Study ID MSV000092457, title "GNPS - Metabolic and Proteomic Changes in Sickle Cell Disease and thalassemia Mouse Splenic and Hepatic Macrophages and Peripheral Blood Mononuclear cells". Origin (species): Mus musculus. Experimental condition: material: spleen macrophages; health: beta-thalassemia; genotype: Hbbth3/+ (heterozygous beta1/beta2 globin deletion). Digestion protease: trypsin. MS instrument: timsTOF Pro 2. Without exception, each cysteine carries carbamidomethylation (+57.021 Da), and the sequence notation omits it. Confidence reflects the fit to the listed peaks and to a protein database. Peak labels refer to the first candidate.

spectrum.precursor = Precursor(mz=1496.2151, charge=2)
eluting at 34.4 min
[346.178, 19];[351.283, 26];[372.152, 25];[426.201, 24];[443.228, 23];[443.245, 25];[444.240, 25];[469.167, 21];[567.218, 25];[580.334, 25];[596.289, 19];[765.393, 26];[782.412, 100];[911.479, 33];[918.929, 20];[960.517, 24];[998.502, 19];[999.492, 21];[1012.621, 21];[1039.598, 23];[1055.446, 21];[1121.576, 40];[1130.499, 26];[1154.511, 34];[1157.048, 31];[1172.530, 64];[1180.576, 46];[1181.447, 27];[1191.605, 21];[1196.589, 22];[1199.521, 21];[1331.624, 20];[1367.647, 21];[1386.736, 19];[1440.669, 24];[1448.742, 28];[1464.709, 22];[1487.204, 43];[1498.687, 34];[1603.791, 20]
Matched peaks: 346.178 (y3), 443.228 (y4), 782.412 (y7), 998.502 (y9), 426.201 (y4-NH3), 765.393 (y7-NH3), 1487.204 (precursor-H2O^2+)
Proposed sequence: LM[+15.9949]AQYGTPNNIDIWM[+15.9949]GGVSEPLEPNGR, 60%